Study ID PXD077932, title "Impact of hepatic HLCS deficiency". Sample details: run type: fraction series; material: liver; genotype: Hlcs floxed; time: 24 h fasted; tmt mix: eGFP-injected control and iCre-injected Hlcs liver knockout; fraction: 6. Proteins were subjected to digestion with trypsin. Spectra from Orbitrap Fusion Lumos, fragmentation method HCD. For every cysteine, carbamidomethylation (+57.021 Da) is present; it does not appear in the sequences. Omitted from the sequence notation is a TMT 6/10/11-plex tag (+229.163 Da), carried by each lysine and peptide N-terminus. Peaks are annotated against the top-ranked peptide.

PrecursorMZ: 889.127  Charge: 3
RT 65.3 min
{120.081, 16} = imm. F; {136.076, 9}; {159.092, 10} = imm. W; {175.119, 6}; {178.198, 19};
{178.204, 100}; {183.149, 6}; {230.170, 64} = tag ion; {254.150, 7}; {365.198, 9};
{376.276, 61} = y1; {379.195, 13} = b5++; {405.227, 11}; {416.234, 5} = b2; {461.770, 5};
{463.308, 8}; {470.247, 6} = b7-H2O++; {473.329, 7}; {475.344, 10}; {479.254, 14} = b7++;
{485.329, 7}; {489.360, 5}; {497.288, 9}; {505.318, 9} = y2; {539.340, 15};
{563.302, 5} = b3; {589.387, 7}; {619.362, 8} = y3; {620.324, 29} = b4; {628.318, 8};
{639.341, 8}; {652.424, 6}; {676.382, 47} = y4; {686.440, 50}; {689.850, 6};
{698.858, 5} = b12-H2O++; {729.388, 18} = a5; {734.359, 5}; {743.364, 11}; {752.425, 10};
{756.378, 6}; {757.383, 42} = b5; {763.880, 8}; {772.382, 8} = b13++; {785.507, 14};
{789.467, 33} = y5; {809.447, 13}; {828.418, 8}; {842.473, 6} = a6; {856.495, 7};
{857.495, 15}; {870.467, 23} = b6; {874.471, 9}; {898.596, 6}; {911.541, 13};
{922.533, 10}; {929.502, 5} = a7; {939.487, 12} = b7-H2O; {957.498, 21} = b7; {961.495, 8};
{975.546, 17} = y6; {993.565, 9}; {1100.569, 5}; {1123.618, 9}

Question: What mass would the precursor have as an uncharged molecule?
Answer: 2664.359 Da. Working: subtract the proton mass 1.00728 from the m/z, then multiply by 3.

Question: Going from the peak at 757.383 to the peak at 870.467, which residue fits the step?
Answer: The spacing comes out at 113.084. That corresponds to leucine or isoleucine (L/I), residue mass 113.084.

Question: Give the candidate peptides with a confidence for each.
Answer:
1. EGFGHLSPTGTTEFWLGNEK	99%

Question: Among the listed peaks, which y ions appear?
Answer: y1, y2, y3, y4, y5 and y6.

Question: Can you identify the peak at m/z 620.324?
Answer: The m/z 620.324 peak is b4, meaning the first 4 residues (EGFG), charge 1+.

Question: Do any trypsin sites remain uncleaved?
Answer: No missed cleavages.